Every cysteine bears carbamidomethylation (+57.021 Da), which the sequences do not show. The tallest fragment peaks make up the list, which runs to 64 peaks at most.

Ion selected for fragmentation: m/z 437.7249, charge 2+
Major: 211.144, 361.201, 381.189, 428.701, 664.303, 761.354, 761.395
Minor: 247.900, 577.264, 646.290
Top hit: LPSSEWR (very strong, 99%)
Modifications: none; Formula: C39H59N11O12; Precursor mass error: +0.9 ppm; Intensity explained: 82%; Cleavages seen: 4 of 6; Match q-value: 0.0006; Protein: L-fuculose phosphate aldolase (fucA, Q8X6R8); Location: 69-75; Precursor neutral mass: 873.435 Da
What each peak is: {"b2": 211.144, "y2": 361.201, "y6²⁺": 381.189, "y4": 577.264, "y5-H2O": 646.290, "y5": 664.303, "y6": 761.354}

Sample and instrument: Sample source (organism): Escherichia coli. Proteolysis was carried out with trypsin. MS instrument: TripleTOF 5600.